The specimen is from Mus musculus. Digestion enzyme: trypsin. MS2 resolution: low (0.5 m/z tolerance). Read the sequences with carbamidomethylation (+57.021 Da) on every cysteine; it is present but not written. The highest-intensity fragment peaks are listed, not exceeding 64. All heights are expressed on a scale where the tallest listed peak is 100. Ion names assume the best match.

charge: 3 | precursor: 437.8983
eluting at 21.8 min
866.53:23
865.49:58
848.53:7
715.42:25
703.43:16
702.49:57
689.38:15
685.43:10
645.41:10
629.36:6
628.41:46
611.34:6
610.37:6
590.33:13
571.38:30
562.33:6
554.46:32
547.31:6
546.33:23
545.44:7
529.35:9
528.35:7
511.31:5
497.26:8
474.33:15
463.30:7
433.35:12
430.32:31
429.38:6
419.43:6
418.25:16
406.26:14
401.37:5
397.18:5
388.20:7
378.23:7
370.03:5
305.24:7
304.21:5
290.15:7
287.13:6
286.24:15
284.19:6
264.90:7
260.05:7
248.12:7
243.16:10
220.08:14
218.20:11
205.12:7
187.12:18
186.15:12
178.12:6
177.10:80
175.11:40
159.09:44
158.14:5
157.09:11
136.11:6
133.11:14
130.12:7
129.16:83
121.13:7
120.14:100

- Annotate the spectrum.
  y1 175.11; y2 290.15; y3 418.25; y4 546.33; y5 645.41; y6 702.49; y7 865.49; y7(2+) 433.35; y8(2+) 497.26; y10(2+) 554.46; b2 205.12; b6 610.37; y1-H2O 157.09; y4-H2O 528.35; y4-NH3 529.35; y6-NH3 685.43; b2-H2O 187.12; a2 177.10; F immonium 120.14; Y immonium 136.11; y3 iso1 419.43; y4 iso1 547.31; y6 iso1 703.43; y7 iso1 866.53

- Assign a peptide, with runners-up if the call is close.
  GFGGKYGVQKDR
Conf.: 0.99
Close rivals: -

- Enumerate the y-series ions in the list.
  y1, y2, y3, y4, y5, y6, y7, y8 and y10.